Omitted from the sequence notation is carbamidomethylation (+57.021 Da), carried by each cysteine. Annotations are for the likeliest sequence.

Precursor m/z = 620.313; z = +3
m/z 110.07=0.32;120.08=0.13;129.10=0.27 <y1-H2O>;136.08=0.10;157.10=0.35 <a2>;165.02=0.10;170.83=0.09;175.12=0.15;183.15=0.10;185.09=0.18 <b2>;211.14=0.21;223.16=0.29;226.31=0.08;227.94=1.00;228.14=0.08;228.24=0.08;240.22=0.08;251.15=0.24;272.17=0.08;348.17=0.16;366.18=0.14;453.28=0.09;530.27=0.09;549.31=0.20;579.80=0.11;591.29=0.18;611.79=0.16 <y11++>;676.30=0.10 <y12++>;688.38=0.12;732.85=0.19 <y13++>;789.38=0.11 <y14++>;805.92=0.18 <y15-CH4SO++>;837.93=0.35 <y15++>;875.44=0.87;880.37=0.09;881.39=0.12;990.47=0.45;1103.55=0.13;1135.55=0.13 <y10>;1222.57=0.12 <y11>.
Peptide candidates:
1) SPPLLESPDASRESM[Oxidation]VK [0.90]
Formula: C78H131N21O29S | Monoisotopic mass: 1857.9142 Da | Matched intensity: 27% | Cleavages seen: 6 of 16 | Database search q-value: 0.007 | Observed mass: 1857.917 Da | Residues the ladder does not order: S1-P2, P8-K17

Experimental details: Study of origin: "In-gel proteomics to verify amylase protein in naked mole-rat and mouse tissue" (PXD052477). Species listed for the study: Mus musculus and Heterocephalus glaber. Sample conditions: extract: in-gel tryptic digest. Proteins were cut into peptides with trypsin. Setup: Orbitrap Exploris 480, HCD.